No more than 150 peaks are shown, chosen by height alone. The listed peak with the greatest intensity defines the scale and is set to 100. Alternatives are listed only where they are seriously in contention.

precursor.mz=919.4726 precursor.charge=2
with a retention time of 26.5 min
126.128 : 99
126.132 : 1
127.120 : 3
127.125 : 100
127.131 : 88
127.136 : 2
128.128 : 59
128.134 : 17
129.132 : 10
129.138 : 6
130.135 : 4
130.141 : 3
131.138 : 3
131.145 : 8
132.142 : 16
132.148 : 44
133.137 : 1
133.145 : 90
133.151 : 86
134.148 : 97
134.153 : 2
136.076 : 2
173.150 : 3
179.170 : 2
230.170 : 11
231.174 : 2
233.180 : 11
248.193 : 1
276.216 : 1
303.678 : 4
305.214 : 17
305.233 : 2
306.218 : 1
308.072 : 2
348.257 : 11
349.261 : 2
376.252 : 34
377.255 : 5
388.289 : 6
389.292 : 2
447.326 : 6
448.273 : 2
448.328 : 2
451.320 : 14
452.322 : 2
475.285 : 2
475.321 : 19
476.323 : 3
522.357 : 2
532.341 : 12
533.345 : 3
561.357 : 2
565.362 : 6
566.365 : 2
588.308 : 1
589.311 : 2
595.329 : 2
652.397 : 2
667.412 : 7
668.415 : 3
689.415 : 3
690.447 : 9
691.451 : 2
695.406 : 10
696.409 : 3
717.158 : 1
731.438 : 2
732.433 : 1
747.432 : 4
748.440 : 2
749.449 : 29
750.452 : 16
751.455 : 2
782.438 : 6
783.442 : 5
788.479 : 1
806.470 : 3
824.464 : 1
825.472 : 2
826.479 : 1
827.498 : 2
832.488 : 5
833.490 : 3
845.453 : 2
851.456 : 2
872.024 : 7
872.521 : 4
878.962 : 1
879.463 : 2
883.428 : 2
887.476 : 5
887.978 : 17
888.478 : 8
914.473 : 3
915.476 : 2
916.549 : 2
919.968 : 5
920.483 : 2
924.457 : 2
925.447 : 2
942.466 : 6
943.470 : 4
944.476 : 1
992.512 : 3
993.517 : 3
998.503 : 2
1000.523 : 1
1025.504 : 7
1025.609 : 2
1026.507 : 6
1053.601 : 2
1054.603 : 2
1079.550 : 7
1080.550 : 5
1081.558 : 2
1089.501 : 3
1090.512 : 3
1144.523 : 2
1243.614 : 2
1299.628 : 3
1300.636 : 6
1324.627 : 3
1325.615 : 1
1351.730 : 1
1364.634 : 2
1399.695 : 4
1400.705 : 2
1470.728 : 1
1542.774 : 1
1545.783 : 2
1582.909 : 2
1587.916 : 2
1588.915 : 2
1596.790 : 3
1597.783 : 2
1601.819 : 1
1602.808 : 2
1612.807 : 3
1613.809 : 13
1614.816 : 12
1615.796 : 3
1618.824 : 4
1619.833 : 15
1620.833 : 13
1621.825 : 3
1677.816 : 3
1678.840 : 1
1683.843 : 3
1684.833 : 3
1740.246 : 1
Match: [+304.2071]-AVGYSC[+57.0215]M[+15.9949]PSNK[+304.2071] [99%]
Mass error: -2.9 ppm
Matched intensity: 79%
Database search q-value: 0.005
Protein: Nucleoporin p54 (NUP54, Q7Z3B4)
Residues: 175-185
Precursor neutral mass: 1836.931 Da
Fragment ions:
- reporter, 127.125
- reporter, 126.128
- reporter, 134.148
- reporter, 133.145
- reporter, 127.131
- reporter, 133.151
- reporter, 128.128
- reporter, 132.148
- b1, 376.252
- y4, 749.449
- b2, 475.321
- reporter, 128.134
- tag ion, 305.214
- y4 M+1, 750.452
- reporter, 132.142
- y1, 451.320
- b3, 532.341
- a1, 348.257
- reporter, 129.132
- b4, 695.406
- reporter, 131.145
- a4, 667.412
- y7-CH4SO, 1079.550
- b7-CH4SO, 1025.504
- y2, 565.362
- b6, 942.466
- b5, 782.438
- b7-CH4SO M+1, 1026.507
- a2, 447.326
- reporter, 129.138
- y5-CH4SO, 832.488
- b5 M+1, 783.442
- b1 M+1, 377.255
- precursor-CH4SO 2+, 887.476
- y7-CH4SO M+1, 1080.550
- reporter, 130.135
- b6 M+1, 943.470
- b3 M+1, 533.345
- b4 M+1, 696.409
- reporter, 130.141
- reporter, 131.138
- b2 M+1, 476.323
- y9-CH4SO, 1299.628
- a6, 914.473
- y6-CH4SO, 992.512
- y6-CH4SO M+1, 993.517
- a4 M+1, 668.415
- y5-CH4SO M+1, 833.490
- b7, 1089.501
- b7 M+1, 1090.512
- reporter, 127.120
- y1 M+1, 452.322
- y5-NH3, 879.463
- a6 M+1, 915.476
- y7-CH4SO M+2, 1081.558
- reporter, 127.136
- a2 M+1, 448.328
- a1 M+1, 349.261
- y3, 652.397
- y4-H2O, 731.438
- reporter, 134.153
- y2 M+1, 566.365
- imm. Y, 136.076
- b6-H2O, 924.457
- y4 M+2, 751.455
- b6 M+2, 944.476
- reporter, 133.137
- reporter, 126.132
- tag ion M+1, 306.218

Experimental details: The material is from Homo sapiens. Cells heated 3 min at 8 temperatures (41–63 °C), freeze-thaw lysis, soluble fraction digested with Lys-C/trypsin, TMTpro 16-plex labeled (two cell lines per set), HiRIEF fractionation (pI 3-10), nanoLC C18 on Q Exactive HF, DDA top5 HCD. Experimental condition: material: cells; health: childhood B cell precursor acute lymphoblastic leukemia; extract: soluble protein after heat treatment; fraction: 56. Proteins were cut into peptides with trypsin. Instrument used: Q Exactive HF. Fragmentation used: HCD.